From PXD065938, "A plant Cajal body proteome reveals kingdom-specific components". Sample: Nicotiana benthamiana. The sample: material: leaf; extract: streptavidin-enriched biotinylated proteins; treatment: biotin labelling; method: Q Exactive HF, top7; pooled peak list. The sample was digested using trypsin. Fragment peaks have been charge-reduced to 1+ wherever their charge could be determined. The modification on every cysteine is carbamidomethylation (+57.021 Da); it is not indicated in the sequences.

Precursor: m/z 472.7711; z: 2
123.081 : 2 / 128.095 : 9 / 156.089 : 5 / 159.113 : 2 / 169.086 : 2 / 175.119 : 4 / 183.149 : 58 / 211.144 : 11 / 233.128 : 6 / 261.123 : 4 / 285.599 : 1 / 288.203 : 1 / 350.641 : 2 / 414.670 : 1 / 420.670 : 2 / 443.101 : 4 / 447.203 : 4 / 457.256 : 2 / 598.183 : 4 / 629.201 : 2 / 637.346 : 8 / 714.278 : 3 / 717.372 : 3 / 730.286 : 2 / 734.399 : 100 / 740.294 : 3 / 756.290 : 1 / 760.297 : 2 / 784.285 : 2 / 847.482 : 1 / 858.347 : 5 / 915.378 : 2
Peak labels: y1 +R at 175.119, y2 +I at 288.203, y4 +YW at 637.346, y5 +P at 734.399, y6 +I at 847.482, b2 +PI at 211.144, y3-NH3 at 457.256, y5-NH3 at 717.372, a2 at 183.149, internal PY-CO at 233.128, internal PY at 261.123, internal PYW at 447.203
Shortlist:
* PIPYWIR: very strong
PTMs: none | Chemical formula: C48H69N11O9 | Monoisotopic mass: 943.5280 Da | Mass error: -0.3 ppm | Backbone bonds with an ion: 5 of 6 | Measured neutral mass: 943.528 Da